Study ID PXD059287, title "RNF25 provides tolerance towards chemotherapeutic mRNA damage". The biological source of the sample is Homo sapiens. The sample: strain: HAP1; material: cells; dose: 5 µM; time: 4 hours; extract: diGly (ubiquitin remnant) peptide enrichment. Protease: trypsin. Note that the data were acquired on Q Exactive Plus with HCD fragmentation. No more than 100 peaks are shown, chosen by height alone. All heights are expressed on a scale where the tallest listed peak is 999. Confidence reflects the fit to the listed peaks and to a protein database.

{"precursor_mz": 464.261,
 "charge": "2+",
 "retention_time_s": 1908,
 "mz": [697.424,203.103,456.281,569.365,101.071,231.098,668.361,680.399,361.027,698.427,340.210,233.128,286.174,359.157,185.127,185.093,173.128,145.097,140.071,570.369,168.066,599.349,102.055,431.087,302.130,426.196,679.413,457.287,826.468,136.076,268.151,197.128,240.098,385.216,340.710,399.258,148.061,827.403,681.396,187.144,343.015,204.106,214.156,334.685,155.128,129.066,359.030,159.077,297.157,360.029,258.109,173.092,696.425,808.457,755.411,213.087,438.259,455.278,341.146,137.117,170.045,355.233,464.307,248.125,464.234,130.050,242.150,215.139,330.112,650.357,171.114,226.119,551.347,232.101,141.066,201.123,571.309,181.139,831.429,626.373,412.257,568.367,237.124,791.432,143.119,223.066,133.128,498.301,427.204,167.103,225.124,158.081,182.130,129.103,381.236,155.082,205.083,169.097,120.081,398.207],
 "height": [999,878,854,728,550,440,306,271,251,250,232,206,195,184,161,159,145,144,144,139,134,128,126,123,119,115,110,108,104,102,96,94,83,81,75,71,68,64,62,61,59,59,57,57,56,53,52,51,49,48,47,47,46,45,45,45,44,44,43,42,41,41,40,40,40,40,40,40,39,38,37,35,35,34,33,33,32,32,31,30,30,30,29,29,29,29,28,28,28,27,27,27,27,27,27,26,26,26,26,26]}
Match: TEQLGLTR[Label:13C(6)15N(4)] (confident)
Formula: C32[13C]6H68N8[15N]4O14 | Calculated monoisotopic mass: 926.5061 Da | Intensity explained: 64% | Backbone bonds with an ion: 7 of 7 | Protein match: Ribosome biogenesis protein WDR12 (WDR12, Q9GZL7) | Residues: 240-247 | Species: Homo sapiens | Residues whose order the peaks leave open: none
Peak annotations:
mz,ion
101.071,immonium Q
102.055,immonium E
143.119,internal LG-CO
171.114,internal LG
185.127,y1+
187.144,internal LT-CO
197.128,internal LT-H2O
203.103,a2+
204.106,a2+ isotope
213.087,b2-H2O+
214.156,internal QL-CO
215.139,internal LT
231.098,b2+
232.101,b2+ isotope
240.098,internal EQ-H2O
242.150,internal QL
258.109,internal EQ
286.174,y2+
340.210,y6-H2O++
340.710,y6-H2O++ isotope
341.146,b3-H2O+
359.157,b3+
399.258,y3+
412.257,internal QLGL
456.281,y4+
457.287,y4+ isotope
569.365,y5+
570.369,y5+ isotope
679.413,y6-H2O+
680.399,y6-NH3+
681.396,y6-NH3+ isotope
697.424,y6+
698.427,y6+ isotope
808.457,y7-H2O+
826.468,y7+